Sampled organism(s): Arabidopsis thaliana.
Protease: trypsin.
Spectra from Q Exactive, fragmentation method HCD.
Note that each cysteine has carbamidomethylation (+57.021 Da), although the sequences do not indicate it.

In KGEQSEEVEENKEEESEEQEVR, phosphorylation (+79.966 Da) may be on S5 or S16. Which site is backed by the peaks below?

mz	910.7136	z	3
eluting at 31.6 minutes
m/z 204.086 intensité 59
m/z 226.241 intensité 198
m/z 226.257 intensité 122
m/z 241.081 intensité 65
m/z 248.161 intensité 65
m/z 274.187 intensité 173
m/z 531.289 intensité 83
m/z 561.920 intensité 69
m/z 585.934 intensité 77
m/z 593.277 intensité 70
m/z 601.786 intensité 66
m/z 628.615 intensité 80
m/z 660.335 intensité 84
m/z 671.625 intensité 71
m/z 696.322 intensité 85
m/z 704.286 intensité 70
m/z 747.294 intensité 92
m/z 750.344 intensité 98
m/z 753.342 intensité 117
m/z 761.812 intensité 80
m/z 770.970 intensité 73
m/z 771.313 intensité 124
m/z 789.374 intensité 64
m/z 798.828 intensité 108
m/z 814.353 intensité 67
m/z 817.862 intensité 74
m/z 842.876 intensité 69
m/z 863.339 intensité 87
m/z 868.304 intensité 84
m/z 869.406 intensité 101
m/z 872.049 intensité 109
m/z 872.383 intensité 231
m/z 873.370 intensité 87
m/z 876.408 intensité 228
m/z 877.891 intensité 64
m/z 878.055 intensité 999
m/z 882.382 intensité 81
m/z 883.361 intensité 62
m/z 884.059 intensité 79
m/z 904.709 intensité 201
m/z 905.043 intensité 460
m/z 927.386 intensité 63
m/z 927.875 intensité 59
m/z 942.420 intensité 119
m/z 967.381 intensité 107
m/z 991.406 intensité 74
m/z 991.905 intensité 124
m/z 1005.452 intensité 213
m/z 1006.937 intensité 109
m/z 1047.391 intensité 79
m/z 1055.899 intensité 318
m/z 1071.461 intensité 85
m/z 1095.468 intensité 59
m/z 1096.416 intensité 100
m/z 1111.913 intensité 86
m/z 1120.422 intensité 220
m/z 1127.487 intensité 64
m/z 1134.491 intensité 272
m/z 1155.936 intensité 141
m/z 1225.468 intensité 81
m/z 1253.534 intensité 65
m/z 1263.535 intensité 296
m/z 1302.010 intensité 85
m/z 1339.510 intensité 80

The site of modification is S5; the peptide is KGEQS(ph)EEVEENKEEESEEQEVR. Placement on S5 fits y7 at 876.408, y9 at 1134.491 and y10 at 1263.535; placement on S16 does not.

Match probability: 0.99
Annotation: 274.187 is y2, 531.289 is y4, 660.335 is y5, 696.322 is y11++, 753.342 is y12++, 789.374 is y6, 798.828 is b13++, 814.353 is b14-H3PO4++, 817.862 is y13++, 863.339 is b14++, 868.304 is b7, 869.406 is b8-H3PO4, 873.370 is y14-H2O++, 876.408 is y7, 878.055 is precursor-H3PO4+++, 882.382 is y14++, 904.709 is precursor-H2O+++, 905.043 is precursor-NH3+++, 927.875 is b15++, 967.381 is b8, 1005.452 is y8, 1095.468 is y18-H3PO4++, 1096.416 is b9, 1127.487 is b10-H3PO4, 1134.491 is y9, 1155.936 is b19-NH3++, 1225.468 is b10, 1263.535 is y10, 1339.510 is b11